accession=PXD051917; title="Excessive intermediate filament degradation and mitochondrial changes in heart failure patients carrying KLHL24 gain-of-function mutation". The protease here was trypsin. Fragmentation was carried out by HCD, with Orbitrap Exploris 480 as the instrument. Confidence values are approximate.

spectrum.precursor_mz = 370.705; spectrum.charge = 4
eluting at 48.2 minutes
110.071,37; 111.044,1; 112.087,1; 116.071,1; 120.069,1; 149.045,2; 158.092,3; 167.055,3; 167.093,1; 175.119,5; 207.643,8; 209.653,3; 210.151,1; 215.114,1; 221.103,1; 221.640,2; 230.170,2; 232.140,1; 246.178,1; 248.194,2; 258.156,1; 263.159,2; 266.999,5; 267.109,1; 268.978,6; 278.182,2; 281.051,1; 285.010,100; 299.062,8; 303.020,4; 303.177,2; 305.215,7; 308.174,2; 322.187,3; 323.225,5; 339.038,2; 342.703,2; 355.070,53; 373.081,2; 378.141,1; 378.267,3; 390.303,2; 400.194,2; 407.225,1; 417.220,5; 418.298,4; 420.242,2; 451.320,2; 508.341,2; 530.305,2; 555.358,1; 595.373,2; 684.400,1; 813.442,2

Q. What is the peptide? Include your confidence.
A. [TMTpro]-LHEEHINAGR - 0.99

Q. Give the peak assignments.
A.
* 110.07 = imm H
* 112.09 = imm R-NH3
* 158.09 = y1-NH3
* 175.12 = y1
* 215.11 = y2-NH3
* 232.14 = y2
* 278.18 = b2^2
* 303.18 = y3
* 305.22 = whole tag
* 342.70 = b3^2
* 390.30 = a1
* 400.19 = y4-NH3
* 407.23 = b4^2
* 417.22 = y4
* 418.30 = b1
* 530.31 = y5
* 555.36 = b2
* 684.40 = b3
* 813.44 = b4

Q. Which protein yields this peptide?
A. Syntaxin-17 (STX17, P56962), residues 51 to 60.

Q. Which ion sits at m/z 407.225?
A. m/z 407.225 = b4^2; the first 4 residues (LHEE), charge 2+.

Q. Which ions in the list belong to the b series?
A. b1, b2, b3 and b4.